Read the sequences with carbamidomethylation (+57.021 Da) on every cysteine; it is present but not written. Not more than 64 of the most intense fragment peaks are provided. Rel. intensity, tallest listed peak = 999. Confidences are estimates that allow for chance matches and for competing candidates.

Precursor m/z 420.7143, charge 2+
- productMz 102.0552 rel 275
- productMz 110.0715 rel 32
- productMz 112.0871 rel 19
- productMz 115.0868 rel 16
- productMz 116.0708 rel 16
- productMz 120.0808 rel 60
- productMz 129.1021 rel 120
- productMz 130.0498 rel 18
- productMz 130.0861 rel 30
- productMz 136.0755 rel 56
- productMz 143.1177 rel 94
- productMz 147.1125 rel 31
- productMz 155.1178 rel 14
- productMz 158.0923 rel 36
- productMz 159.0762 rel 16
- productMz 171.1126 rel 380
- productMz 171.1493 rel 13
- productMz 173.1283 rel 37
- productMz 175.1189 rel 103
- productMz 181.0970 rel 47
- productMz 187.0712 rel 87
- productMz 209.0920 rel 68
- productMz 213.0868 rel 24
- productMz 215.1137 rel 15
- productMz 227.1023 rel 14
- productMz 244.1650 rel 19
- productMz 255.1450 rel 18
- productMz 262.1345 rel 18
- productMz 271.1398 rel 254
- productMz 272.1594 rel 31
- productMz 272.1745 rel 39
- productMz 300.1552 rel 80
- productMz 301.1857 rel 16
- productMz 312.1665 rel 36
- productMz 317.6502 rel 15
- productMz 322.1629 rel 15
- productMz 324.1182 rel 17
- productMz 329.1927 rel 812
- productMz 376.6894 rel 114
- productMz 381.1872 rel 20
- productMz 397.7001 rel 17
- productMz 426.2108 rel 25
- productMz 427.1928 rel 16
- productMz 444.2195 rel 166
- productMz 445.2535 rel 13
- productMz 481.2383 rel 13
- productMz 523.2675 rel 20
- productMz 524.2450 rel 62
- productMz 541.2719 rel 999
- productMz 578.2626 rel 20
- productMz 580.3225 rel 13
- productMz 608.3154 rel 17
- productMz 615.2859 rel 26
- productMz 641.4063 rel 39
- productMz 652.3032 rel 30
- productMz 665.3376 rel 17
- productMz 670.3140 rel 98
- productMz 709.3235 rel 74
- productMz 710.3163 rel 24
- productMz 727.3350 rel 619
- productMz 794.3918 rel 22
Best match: LGEPDGPR
Confidence: confident, 99%
Chemical formula: C35H57N11O13
Calculated mass: 839.4137 Da
Explained intensity: 83%
From protein: Obscurin (OBSCN, Q5VST9)
Taxon: Homo sapiens
Annotated peaks:
- productMz 102.0552 rel 275 assignment immonium E
- productMz 110.0715 rel 32 assignment ?
- productMz 112.0871 rel 19 assignment immonium R-NH3
- productMz 115.0868 rel 16 assignment ?
- productMz 116.0708 rel 16 assignment ?
- productMz 120.0808 rel 60 assignment ?
- productMz 129.1021 rel 120 assignment ?
- productMz 130.0498 rel 18 assignment ?
- productMz 130.0861 rel 30 assignment ?
- productMz 136.0755 rel 56 assignment ?
- productMz 143.1177 rel 94 assignment a2
- productMz 147.1125 rel 31 assignment ?
- productMz 155.1178 rel 14 assignment ?
- productMz 158.0923 rel 36 assignment y1-NH3
- productMz 159.0762 rel 16 assignment int(GE-CO)
- productMz 171.1126 rel 380 assignment b2
- productMz 171.1493 rel 13 assignment ?
- productMz 173.1283 rel 37 assignment ?
- productMz 175.1189 rel 103 assignment y1
- productMz 181.0970 rel 47 assignment ?
- productMz 187.0712 rel 87 assignment int(GE)
- productMz 209.0920 rel 68 assignment int(EP-H2O)
- productMz 213.0868 rel 24 assignment int(PD)
- productMz 215.1137 rel 15 assignment ?
- productMz 227.1023 rel 14 assignment int(EP)
- productMz 244.1650 rel 19 assignment ?
- productMz 255.1450 rel 18 assignment y2-NH3
- productMz 262.1345 rel 18 assignment y5-H2O 2+
- productMz 271.1398 rel 254 assignment y5 2+
- productMz 272.1594 rel 31 assignment a3
- productMz 272.1745 rel 39 assignment y2
- productMz 300.1552 rel 80 assignment b3
- productMz 301.1857 rel 16 assignment ?
- productMz 312.1665 rel 36 assignment y3-NH3
- productMz 317.6502 rel 15 assignment ?
- productMz 322.1629 rel 15 assignment ?
- productMz 324.1182 rel 17 assignment ?
- productMz 329.1927 rel 812 assignment y3
- productMz 376.6894 rel 114 assignment ?
- productMz 381.1872 rel 20 assignment ?
- productMz 397.7001 rel 17 assignment ?
- productMz 426.2108 rel 25 assignment y4-H2O
- productMz 427.1928 rel 16 assignment y4-NH3
- productMz 444.2195 rel 166 assignment y4
- productMz 445.2535 rel 13 assignment ?
- productMz 481.2383 rel 13 assignment ?
- productMz 523.2675 rel 20 assignment ?
- productMz 524.2450 rel 62 assignment y5-NH3
- productMz 541.2719 rel 999 assignment y5
- productMz 578.2626 rel 20 assignment ?
- productMz 580.3225 rel 13 assignment ?
- productMz 608.3154 rel 17 assignment ?
- productMz 615.2859 rel 26 assignment ?
- productMz 641.4063 rel 39 assignment ?
- productMz 652.3032 rel 30 assignment y6-H2O
- productMz 665.3376 rel 17 assignment ?
- productMz 670.3140 rel 98 assignment y6
- productMz 709.3235 rel 74 assignment y7-H2O
- productMz 710.3163 rel 24 assignment y7-NH3
- productMz 727.3350 rel 619 assignment y7
- productMz 794.3918 rel 22 assignment ?

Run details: Organism of origin: Homo sapiens. Sample conditions: material: right atrium biopsy; clinical group: mitral valve regurgitation; fraction: 5. Protein cleavage by trypsin. Instrument: Q Exactive; fragmentation: HCD.